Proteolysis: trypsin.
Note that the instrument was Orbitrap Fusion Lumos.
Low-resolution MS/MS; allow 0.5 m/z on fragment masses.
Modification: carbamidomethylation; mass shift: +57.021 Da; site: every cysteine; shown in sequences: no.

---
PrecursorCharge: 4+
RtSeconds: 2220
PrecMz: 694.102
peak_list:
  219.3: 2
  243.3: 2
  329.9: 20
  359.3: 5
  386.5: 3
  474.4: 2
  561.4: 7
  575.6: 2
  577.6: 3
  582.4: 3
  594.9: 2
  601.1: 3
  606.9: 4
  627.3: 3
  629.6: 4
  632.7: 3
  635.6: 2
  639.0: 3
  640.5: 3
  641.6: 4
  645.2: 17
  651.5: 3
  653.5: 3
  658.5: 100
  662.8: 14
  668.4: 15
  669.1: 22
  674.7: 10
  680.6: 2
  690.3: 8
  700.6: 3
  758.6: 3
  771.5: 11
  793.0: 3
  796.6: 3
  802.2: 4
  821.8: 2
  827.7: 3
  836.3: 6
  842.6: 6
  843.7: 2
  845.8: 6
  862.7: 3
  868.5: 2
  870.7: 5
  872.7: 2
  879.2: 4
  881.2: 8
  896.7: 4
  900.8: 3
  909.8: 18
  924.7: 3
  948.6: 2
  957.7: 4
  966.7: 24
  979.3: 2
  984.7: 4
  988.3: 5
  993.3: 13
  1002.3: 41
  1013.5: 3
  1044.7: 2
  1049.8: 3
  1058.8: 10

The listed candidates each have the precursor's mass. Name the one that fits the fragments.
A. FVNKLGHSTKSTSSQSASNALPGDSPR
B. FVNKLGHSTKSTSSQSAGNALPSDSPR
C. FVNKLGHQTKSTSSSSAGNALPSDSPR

C, which is FVNKLGHQTKSTSSSSAGNALPSDSPR. Number of matched b and y ions: 11 for A, 21 for B and 24 for C.

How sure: confident, 99%
Peaks accounted for:
- y3, 359.3
- y4, 474.4
- y5, 561.4
- y6, 658.5
- y6^2, 329.9
- y7, 771.5
- y8, 842.6
- y10, 1013.5
- b7, 796.6
- b8, 924.7
- b17^2, 881.2
- b18^2, 909.8
- b19^2, 966.7
- b19^3, 645.2
- b20^2, 1002.3
- b20^3, 668.4
- b21^2, 1058.8
- b20-H2O^2, 993.3
- a2, 219.3
- y8 iso1, 843.7